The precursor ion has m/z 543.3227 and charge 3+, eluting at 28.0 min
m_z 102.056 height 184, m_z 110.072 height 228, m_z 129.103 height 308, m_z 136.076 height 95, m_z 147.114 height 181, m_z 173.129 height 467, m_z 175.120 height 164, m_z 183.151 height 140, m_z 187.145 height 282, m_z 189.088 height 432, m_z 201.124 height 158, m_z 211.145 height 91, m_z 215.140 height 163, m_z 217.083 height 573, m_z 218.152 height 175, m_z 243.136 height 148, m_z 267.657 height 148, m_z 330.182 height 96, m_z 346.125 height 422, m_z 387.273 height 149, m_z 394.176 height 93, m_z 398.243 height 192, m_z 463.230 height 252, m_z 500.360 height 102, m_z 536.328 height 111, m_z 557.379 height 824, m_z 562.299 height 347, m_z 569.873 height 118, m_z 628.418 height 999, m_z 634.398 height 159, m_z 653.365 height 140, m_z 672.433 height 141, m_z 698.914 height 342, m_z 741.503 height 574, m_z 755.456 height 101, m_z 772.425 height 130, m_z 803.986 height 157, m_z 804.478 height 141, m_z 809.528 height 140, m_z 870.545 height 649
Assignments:
147.114 y1
398.243 y4
809.528 y8
201.124 b2
129.103 y1-H2O
173.129 a2
Likeliest peptide: SITALSVM[+15.9949]GLIKPPGK, 90%
Modified residues: oxidation on M8
Elemental formula: C73H130N18O21S
Precursor error: +5.2 ppm
Intensity explained: 14%
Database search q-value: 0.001
Organism: Acididesulfobacillus acetoxydans
Neutral mass: 1626.946 Da
Stretches of unproven order: S1-I2, T3-M8, G9-K12, P13-G15

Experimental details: The sample originates from Acididesulfobacillus acetoxydans. Sample conditions: strain: DSM 29876; material: cells; medium: anoxic basal medium with glycerol and yeast extract; time: mid-exponential phase; treatment: nitrate as electron acceptor (20 mM nitrate). The proteins were cleaved with trypsin. Instrument and fragmentation method: Orbitrap Exploris 480, HCD.